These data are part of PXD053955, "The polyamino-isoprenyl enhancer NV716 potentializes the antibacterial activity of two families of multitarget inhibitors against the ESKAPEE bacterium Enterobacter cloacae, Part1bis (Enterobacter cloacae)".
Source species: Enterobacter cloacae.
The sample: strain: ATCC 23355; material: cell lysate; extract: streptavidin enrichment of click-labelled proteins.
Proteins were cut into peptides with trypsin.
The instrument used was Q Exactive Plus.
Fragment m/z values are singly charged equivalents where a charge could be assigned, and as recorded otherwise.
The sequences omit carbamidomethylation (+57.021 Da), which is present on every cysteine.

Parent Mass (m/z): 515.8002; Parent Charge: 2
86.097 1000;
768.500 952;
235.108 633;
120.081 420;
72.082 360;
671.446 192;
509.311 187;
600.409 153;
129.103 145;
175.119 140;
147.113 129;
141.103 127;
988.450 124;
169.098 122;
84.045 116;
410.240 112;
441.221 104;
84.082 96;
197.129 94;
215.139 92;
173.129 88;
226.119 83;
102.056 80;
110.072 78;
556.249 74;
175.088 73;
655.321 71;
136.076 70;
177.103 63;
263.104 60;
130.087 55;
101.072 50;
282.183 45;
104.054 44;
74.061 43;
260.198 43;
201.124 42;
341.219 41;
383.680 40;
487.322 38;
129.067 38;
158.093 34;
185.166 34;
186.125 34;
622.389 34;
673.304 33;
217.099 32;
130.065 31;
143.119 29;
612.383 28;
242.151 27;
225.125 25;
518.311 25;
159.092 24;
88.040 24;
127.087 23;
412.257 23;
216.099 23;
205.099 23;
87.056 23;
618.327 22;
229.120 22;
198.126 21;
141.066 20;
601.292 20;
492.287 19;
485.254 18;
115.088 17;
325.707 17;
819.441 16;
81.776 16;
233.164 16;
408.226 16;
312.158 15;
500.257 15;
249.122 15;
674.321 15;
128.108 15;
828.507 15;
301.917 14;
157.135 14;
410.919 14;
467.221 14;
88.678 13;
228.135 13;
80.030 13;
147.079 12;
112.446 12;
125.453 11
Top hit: DFPALQVIK, 99%
PTMs: none; Chemical formula: C49H79N11O13; Precursor mass error: -0.0 ppm; Explained intensity: 69%; Bonds covered: 6 of 8; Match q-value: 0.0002; Observed mass: 1029.586 Da
Matched peaks: 72.082 is immonium V; 84.045 is immonium Q-NH3; 84.082 is immonium K-NH3; 86.097 is immonium L/I; 88.040 is a1; 101.072 is immonium Q; 120.081 is immonium F; 129.103 is y1-H2O; 130.087 is y1-NH3; 141.103 is int. PA-CO; 147.113 is y1; 169.098 is int. PA; 228.135 is int. QV; 235.108 is a2; 242.151 is int. LQ; 260.198 is y2; 263.104 is b2; 282.183 is int. PAL; 341.219 is int. LQV; 410.240 is int. PALQ; 412.257 is int. ALQV; 487.322 is y4; 509.311 is int. PALQV; 600.409 is y5; 671.446 is y6; 768.500 is y7